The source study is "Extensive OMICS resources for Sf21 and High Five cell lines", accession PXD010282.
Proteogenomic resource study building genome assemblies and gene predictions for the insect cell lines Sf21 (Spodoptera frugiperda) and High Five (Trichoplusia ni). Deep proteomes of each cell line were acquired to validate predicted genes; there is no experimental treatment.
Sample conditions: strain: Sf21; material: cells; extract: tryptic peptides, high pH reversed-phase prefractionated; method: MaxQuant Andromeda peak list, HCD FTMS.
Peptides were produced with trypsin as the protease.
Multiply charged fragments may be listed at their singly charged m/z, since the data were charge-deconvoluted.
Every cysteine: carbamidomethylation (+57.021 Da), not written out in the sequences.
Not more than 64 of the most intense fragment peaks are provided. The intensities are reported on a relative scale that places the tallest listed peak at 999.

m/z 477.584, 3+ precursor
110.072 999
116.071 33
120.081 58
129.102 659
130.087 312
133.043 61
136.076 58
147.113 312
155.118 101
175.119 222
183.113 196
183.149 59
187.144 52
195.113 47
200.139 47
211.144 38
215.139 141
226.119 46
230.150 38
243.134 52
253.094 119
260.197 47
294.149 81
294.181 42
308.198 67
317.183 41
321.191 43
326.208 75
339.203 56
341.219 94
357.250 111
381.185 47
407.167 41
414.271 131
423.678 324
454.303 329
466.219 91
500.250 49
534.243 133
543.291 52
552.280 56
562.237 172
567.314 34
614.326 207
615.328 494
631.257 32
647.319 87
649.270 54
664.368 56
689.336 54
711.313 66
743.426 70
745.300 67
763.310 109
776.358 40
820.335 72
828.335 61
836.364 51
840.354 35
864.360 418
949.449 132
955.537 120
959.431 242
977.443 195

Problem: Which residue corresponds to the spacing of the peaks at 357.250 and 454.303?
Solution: Observed 97.053, residue mass 97.053, matched to proline (P).

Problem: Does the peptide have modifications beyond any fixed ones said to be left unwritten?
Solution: No modifications to list.

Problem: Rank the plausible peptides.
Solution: HDTAHSNTLPPLK (high, 99%)

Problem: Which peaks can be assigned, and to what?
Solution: Imm-H at 110.072 | y1-H2O at 129.102 | b8 at 864.360 | y4 at 454.303 | b8-H2O(2+) at 423.678 | y1-NH3 at 130.087 | y1 at 147.113 | b9-H2O at 959.431 | b9 at 977.443 | b5 at 562.237 | TL internal at 215.139 | a5 at 534.243 | a9 at 949.449 | b2 at 253.094 | y3 at 357.250 | b7 at 763.310 | y6-NH3(2+) at 326.208 | b7-H2O at 745.300 | LPP internal at 308.198 | LP-CO internal at 183.149 | b6 at 649.270 | TL-CO internal at 187.144 | a8 at 836.364 | PP internal at 195.113 | y2 at 260.197 | b4-H2O at 407.167 | LP internal at 211.144 | b6-H2O at 631.257

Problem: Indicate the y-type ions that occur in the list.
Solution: y1, y2, y3 and y4.

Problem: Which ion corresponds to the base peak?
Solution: The ion Imm-H gives the peak at m/z 110.072; it corresponds to the immonium ion of histidine.